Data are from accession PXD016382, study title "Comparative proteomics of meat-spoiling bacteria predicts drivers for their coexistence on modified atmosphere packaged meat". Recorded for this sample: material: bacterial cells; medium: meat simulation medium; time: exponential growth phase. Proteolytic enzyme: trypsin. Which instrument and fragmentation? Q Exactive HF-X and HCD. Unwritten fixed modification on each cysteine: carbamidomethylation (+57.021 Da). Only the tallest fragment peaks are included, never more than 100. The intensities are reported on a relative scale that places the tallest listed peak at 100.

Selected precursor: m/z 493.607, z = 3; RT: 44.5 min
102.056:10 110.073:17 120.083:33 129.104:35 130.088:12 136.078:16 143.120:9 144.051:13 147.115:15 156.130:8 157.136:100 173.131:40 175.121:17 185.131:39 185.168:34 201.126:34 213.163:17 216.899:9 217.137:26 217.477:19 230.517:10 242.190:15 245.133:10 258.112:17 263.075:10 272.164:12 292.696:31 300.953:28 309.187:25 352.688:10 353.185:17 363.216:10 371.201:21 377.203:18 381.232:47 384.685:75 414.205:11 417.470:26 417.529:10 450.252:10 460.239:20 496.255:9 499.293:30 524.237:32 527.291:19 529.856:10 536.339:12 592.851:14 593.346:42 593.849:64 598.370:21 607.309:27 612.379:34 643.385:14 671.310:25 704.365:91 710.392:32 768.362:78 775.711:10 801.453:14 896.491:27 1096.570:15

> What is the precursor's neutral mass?
From (m/z − 1.00728) × 3 we get 1477.799 Da.

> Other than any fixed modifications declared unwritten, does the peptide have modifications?
Yep: oxidation on M9.

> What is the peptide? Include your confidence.
IKQEIVPFM(ox)MAR - 90%; or IKQEIVPFMM(ox)AR - 10%
Positional isomers that this scan does not fully resolve.

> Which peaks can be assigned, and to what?
- 175.121: y1 +R
- 377.203: y3 +MA
- 524.237: y4 +M(ox)
- 671.310: y5 +F
- 768.362: y6 +P
- 384.685: y6^2
- 242.190: b2 +IK
- 499.293: b4 +QE
- 612.379: b5 +I
- 460.239: y4-CH4SO
- 607.309: y5-CH4SO
- 704.365: y6-CH4SO
- 352.688: y6-CH4SO^2
- 102.056: E immonium
- 120.083: F immonium